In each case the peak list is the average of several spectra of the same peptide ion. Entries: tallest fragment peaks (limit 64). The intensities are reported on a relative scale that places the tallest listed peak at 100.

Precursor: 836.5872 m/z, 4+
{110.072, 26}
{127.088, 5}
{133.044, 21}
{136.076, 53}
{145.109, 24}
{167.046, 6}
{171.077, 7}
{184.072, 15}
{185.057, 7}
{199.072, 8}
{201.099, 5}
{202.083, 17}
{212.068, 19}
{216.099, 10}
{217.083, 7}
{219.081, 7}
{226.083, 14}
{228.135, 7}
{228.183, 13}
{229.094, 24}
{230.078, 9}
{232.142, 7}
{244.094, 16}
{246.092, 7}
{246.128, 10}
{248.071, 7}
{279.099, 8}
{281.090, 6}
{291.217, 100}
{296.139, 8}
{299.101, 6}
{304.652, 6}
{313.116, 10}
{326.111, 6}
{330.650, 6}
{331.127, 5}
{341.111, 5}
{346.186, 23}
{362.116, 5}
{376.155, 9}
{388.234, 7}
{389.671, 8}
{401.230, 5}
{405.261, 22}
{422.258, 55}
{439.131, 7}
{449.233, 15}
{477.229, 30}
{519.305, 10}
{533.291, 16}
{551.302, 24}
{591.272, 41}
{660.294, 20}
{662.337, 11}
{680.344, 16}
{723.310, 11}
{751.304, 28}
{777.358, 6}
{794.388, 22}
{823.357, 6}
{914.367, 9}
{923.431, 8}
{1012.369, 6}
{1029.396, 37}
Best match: (itraq4)-SNMNC(cam)YDMNNSENSC(cam)INNNENEEMK(itraq4)
Probability: 0.99
Alternative assignments: none
Monoisotopic mass: 3342.3195 Da | Cleavages seen: 13 of 24
Matched peaks:
immonium C(cam): 133.044
immonium Y: 136.076
whole tag: 145.109
int(NS-H2O): 184.072
int(SE-H2O): 199.072
int(NN-CO): 201.099
int(NS): 202.083
int(EN-CO): 216.099
int(SE): 217.083
int(EN-H2O): 226.083
int(IN): 228.135
int(NN): 229.094
b1: 232.142
int(EN): 244.094
int(NM): 246.092
int(SC(cam)): 248.071
int(YD): 279.099
y1: 291.217
int(NSE-H2O): 313.116
int(NSE): 331.127
b2: 346.186
int(NSC(cam)): 362.116
y2: 422.258
int(C(cam)YD): 439.131
a3: 449.233
b3: 477.229
y3-H2O: 533.291
y3: 551.302
b4: 591.272
y4-H2O: 662.337
y4: 680.344
a5: 723.310
b5: 751.304
y5-NH3: 777.358
y5: 794.388
b6: 914.367
y6: 923.431
b7-NH3: 1012.369
b7: 1029.396

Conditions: Species: Plasmodium falciparum. Frag. method: HCD.